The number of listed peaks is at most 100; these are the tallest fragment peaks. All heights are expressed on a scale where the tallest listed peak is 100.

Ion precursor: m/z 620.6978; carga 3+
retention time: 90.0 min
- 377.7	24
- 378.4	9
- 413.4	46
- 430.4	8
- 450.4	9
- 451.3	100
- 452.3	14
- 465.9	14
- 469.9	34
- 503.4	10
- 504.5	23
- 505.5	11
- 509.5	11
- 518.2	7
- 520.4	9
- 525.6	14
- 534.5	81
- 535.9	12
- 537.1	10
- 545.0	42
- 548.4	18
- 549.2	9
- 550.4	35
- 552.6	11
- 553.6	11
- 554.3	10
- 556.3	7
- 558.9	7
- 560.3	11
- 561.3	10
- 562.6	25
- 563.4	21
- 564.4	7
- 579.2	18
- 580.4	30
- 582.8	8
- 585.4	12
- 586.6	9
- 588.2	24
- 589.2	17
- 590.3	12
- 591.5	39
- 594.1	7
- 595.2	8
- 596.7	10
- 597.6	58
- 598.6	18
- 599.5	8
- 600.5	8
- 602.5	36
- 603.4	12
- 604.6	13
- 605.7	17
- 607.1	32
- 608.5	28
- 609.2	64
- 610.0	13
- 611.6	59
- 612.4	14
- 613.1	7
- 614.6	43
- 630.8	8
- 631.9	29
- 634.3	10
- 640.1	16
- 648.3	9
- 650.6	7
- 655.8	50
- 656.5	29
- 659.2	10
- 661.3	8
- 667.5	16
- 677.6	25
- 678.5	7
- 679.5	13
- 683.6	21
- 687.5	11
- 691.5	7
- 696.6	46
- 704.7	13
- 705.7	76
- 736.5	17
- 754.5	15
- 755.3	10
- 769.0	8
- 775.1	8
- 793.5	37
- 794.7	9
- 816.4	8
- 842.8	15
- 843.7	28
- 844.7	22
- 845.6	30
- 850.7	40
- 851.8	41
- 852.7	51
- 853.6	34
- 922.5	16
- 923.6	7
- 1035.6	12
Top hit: [TMTpro]-AQIHALEGGEVK[TMTpro] [firm]
PTMs: a TMTpro tag on the N-terminus and a TMTpro tag on K12
Matched intensity: 29%
Backbone bonds with an ion: 8 of 11
Neutral mass: 1859.072 Da
Stretches of unproven order: A1-H4
Fragment annotation: b5++ 413.4, y1 451.3, y1 M+1 452.3, b6++ 469.9, y7++ 518.2, b7++ 534.5, y2 550.4, b9++ 591.5, b10++ 655.8, y3 679.5, b11++ 705.7, y4 736.5, b4 754.5, b4 M+1 755.3, y5 793.5, y5 M+1 794.7, y6 922.5, y6 M+1 923.6, y7 1035.6

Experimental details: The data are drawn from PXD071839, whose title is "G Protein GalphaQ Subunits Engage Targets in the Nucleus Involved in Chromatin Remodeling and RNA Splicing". Origin (species): Homo sapiens. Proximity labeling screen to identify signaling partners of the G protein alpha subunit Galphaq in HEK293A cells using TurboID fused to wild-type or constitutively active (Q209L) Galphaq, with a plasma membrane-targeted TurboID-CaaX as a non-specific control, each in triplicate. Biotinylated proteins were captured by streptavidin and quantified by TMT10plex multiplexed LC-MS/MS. Sample conditions: strain: HEK293A; material: cells; extract: streptavidin pulldown of biotinylated proteins; multiplexed conditions: Galphaq(Q209L)-TurboID, Galphaq(wild type)-TurboID, TurboID-CaaX control. Protease used: trypsin. For these measurements the instrument was Orbitrap Fusion and fragmentation was done by CID. MS2 resolution: low (0.5 m/z tolerance).